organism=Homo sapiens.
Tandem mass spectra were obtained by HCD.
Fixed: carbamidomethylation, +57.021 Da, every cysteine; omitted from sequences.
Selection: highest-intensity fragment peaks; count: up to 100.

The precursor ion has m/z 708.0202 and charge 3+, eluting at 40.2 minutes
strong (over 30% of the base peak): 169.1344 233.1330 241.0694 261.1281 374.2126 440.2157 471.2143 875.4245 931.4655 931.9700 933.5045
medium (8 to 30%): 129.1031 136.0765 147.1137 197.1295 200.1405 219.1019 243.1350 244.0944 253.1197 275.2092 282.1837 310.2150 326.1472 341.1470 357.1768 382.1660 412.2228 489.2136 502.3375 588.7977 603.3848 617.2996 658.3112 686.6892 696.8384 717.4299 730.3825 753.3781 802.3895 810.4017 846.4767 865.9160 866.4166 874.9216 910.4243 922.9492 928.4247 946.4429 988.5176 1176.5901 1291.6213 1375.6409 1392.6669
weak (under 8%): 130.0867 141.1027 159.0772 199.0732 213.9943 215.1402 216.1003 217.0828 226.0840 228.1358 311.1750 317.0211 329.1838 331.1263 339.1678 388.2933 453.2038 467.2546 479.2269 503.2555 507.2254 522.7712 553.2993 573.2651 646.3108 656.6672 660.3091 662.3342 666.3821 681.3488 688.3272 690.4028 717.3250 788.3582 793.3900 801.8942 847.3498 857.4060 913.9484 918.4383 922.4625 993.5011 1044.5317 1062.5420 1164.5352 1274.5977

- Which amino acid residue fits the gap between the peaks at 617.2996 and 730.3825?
  Subtraction gives 113.0829, which matches the residue mass of leucine or isoleucine (L/I) (113.0841).

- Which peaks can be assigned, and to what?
  y1 147.1137
y2 275.2092
y3 388.2933
y4 502.3375
y5 603.3848
y6 717.4299
y7 846.4767
y8 933.5045
y8(2+) 467.2546
y9 1062.5420
y10 1176.5901
y10(2+) 588.7977
y11 1291.6213
y11(2+) 646.3108
y12 1392.6669
y12(2+) 696.8384
y13(2+) 753.3781
y14(2+) 810.4017
y15(2+) 874.9216
y16(2+) 931.4655
b2 261.1281
b3 374.2126
b4 503.2555
b5 617.2996
b6 730.3825
y1-18 129.1031
y1-17 130.0867
y9-18 1044.5317
y9-18(2+) 522.7712
y11-17 1274.5977
y12-17 1375.6409
y12-17(2+) 688.3272
y14-17(2+) 801.8942
y15-18(2+) 865.9160
y15-17(2+) 866.4166
y16-18(2+) 922.4625
y16-17(2+) 922.9492
b2-64 197.1295
b3-64 310.2150
b5-64 553.2993
b6-64 666.3821
a2 233.1330
precursor-64(3+) 686.6892
TD-18 internal 199.0732
NL-28 internal 200.1405
LT internal 215.1402
NT internal 216.1003
TD internal 217.0828
EN-18 internal 226.0840
NL internal 228.1358
LE internal 243.1350
EN internal 244.0944
NLT-18 internal 311.1750
NLT internal 329.1838
TDN internal 331.1263
LEN-18 internal 339.1678
LEN internal 357.1768
y14-17(2+) isotope 802.3895
y15(2+) isotope 875.4245
y16(2+) isotope 931.9700

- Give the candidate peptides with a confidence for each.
  M[Oxidation]LLENLTDNESENTNLKK
P(correct): 0.99

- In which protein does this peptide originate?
  Protein BCAP (ODF2L, Q9ULJ1), residues 132 to 149.

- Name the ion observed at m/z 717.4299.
  mz=717.4299; ion=y6; description=the last 6 residues (NTNLKK), charge 1+

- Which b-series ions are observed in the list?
  b2, b3, b4, b5 and b6.

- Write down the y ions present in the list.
  y1, y2, y3, y4, y5, y6, y7, y8, y9, y10, y11, y12, y13, y14, y15 and y16.